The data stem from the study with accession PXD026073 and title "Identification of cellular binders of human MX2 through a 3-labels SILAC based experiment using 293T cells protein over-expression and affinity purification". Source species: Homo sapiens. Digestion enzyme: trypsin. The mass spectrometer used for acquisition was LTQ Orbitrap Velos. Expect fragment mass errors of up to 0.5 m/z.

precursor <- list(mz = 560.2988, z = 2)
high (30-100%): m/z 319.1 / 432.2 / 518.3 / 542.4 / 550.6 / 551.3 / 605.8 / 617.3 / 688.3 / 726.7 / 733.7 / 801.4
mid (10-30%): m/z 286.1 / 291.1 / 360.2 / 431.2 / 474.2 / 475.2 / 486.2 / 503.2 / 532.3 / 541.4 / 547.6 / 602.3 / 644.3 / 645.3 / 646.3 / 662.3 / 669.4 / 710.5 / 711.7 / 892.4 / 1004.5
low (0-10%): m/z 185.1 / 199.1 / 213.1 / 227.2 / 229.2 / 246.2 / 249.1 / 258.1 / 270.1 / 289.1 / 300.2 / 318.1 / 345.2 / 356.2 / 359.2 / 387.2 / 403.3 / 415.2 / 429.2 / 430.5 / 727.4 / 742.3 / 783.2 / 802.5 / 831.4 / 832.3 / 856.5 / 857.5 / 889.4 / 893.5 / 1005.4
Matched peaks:
y8	801.4
y7	688.3
y5	518.3
b2	319.1
b3	432.2
y6	617.3
b4	503.2
y4	431.2
a2	291.1
b5	602.3
y3	360.2
b4-NH3	486.2
b7-H2O	742.3
b8	831.4
b3-NH3	415.2
y2	289.1
y8 isotope	802.5
y6-H2O(2+)	300.2
Assignment: (cam)-NFIAVSAANR
ID confidence: 60%